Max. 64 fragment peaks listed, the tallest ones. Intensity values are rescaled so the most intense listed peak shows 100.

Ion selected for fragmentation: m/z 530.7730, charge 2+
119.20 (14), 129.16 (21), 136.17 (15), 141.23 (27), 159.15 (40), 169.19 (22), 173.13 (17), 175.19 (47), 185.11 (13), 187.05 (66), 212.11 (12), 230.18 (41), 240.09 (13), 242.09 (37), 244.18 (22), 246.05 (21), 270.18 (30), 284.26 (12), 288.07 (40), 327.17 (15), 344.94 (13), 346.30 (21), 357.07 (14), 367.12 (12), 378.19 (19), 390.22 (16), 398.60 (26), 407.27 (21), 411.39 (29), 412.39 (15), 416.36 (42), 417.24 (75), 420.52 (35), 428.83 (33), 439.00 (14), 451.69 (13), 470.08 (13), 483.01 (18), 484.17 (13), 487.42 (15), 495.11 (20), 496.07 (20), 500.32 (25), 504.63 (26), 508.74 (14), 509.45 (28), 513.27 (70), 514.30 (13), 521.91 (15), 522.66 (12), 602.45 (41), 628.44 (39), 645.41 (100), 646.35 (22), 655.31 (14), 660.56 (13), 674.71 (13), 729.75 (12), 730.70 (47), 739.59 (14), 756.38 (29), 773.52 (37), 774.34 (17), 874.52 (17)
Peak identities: a2 (159.15), b2-H2O (169.19), y1 (175.19), b2 (187.05), b3-H2O (270.18), b3 (288.07), y2 (346.30), b4 (416.36), y3 (417.24), precursor-H2O 2+ (521.91), y5 (645.41), y5 iso1 (646.35), y6 (773.52), y6 iso1 (774.34), y7 (874.52)
Top candidate: DATQDLAK[Carbamyl]R, 90%
Precursor mass error: +0.5 ppm
Share of listed intensity explained: 36%
Bonds covered: 6 of 8
Protein: ATP synthase epsilon chain (atpC, A0A1S1P610)
Location: 106-114
Organism: Methylorubrum extorquens
Residues the ladder does not order: D1-A2, D5-L6

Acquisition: Organism of origin: Methylorubrum extorquens PA1. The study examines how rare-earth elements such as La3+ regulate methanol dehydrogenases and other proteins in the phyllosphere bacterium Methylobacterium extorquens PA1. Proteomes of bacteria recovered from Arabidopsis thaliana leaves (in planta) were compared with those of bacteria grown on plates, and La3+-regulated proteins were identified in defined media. Sample conditions: strain: PA1; material: bacterial cells. The protease used was trypsin. Fragment spectra were generated by HCD and measured on Orbitrap Fusion. Fragment masses are of low resolution, good to about 0.5 m/z.